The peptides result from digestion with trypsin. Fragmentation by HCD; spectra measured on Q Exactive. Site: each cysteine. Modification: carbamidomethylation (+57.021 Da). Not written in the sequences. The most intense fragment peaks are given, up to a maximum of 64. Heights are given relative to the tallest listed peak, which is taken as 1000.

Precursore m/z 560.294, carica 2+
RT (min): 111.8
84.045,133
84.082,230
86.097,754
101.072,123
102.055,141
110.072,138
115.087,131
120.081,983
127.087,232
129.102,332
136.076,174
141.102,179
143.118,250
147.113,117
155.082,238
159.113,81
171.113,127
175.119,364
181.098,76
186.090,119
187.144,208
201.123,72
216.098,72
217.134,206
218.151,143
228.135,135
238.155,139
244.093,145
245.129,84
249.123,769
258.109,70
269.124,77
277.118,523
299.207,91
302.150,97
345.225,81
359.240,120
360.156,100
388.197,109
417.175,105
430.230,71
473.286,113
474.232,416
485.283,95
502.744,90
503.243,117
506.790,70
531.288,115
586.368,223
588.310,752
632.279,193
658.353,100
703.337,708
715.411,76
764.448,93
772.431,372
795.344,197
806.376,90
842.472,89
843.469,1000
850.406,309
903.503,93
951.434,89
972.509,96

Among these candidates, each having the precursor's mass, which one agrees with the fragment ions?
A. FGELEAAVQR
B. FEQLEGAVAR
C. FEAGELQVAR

Answer: C
b and y ion matches: 3 for A, 7 for B and 9 for C.

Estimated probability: 0.99
Fragment ions: y1 = 175.119, y3 = 345.225, y4 = 473.286, y5 = 586.368, y6 = 715.411, y7 = 772.431, y8 = 843.469, y9 = 972.509, b2 = 277.118, a2 = 249.123, internal-EAG = 258.109, imm(E-H2O) = 84.045, imm(L/I) = 86.097, imm(Q) = 101.072, imm(E) = 102.055, imm(F) = 120.081